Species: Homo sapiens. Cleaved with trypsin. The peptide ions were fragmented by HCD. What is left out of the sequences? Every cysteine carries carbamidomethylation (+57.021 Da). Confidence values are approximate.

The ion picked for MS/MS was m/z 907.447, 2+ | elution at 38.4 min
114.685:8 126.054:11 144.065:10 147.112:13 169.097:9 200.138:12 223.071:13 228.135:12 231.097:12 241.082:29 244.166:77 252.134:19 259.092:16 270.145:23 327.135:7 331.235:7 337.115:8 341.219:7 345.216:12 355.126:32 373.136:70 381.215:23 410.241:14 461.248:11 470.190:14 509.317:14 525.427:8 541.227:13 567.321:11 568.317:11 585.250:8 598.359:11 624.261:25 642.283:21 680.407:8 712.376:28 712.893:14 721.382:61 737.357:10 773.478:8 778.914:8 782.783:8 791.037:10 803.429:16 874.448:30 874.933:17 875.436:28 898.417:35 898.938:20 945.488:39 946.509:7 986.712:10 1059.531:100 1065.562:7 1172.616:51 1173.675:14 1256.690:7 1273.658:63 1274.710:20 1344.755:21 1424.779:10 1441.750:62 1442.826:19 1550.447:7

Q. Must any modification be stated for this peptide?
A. Yes, list acetylation on the N-terminus.

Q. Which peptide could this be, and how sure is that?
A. [Acetyl]-ESNPATINAATELDTPK
Confidence: very high

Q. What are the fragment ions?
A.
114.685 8 ?
126.054 11 ?
144.065 10 a1
147.112 13 y1
169.097 9 int(PA)
200.138 12 int(IN-CO)
223.071 13 ?
228.135 12 int(IN)
231.097 12 a2
241.082 29 b2-H2O
244.166 77 y2
252.134 19 int(PAT-H2O)
259.092 16 b2
270.145 23 int(PAT)
327.135 7 ?
331.235 7 ?
337.115 8 ?
341.219 7 ?
345.216 12 y3
355.126 32 b3-H2O
373.136 70 b3
381.215 23 ?
410.241 14 ?
461.248 11 ?
470.190 14 b4
509.317 14 ?
525.427 8 ?
541.227 13 b5
567.321 11 ?
568.317 11 ?
585.250 8 ?
598.359 11 ?
624.261 25 b6-H2O
642.283 21 b6
680.407 8 ?
712.376 28 y14-H2O++
712.893 14 ?
721.382 61 y14++
737.357 10 b7-H2O
773.478 8 ?
778.914 8 ?
782.783 8 ?
791.037 10 ?
803.429 16 ?
874.448 30 y8
874.933 17 ?
875.436 28 ?
898.417 35 ?
898.938 20 prec-NH3++
945.488 39 y9
946.509 7 ?
986.712 10 ?
1059.531 100 y10
1065.562 7 ?
1172.616 51 y11
1173.675 14 ?
1256.690 7 ?
1273.658 63 y12
1274.710 20 ?
1344.755 21 ?
1424.779 10 ?
1441.750 62 y14
1442.826 19 ?
1550.447 7 ?

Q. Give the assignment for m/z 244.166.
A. The signal at m/z 244.166 is annotated y2: the last 2 residues (PK), charge 1+.

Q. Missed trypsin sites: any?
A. Zero missed sites.

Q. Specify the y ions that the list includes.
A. y1, y2, y3, y8, y9, y10, y11, y12 and y14.

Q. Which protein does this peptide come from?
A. Tenascin (TNC, P24821), residues 973 to 989.